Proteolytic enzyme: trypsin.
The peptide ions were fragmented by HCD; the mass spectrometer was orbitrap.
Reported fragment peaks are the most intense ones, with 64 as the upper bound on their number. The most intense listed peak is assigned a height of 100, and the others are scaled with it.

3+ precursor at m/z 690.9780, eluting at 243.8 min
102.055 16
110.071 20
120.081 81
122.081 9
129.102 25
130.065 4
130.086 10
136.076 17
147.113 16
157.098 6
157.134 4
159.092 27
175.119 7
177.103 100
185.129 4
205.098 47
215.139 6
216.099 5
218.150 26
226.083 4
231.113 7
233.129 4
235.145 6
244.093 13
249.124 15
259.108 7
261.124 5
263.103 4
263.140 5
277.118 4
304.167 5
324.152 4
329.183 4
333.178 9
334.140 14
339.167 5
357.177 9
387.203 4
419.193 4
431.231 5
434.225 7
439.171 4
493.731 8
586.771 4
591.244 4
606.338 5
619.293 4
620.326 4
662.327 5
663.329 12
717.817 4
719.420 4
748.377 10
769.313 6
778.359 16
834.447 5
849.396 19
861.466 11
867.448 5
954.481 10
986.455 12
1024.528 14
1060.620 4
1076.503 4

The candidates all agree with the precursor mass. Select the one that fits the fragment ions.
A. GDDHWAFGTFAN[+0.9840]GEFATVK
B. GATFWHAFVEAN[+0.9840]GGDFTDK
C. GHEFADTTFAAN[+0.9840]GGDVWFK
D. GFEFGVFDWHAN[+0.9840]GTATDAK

The answer is D, GFEFGVFDWHAN[+0.9840]GTATDAK. b and y ions matched in the spectrum: 1 for A, 1 for B, 1 for C and 13 for D.

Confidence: very strong
Interpreted peaks:
102.055: imm. E
110.071: imm. H
120.081: imm. F
129.102: y_1-H2O
130.086: y_1-NH3
147.113: y_1
157.098: internal-GV
159.092: imm. W
177.103: a_2
205.098: b_2
218.150: y_2
244.093: internal-AN[+0.9840]G
249.124: internal-FE-CO
259.108: internal-FE-H2O
263.103: internal-FD
277.118: internal-FE
304.167: internal-FGV
333.178: y_3
334.140: b_3
419.193: internal-GVFD
434.225: y_4
439.171: internal-DWH
493.731: y_10²⁺
586.771: y_11²⁺
619.293: b_6-H2O
663.329: y_7
717.817: y_13²⁺
778.359: y_8
849.396: y_9
986.455: y_10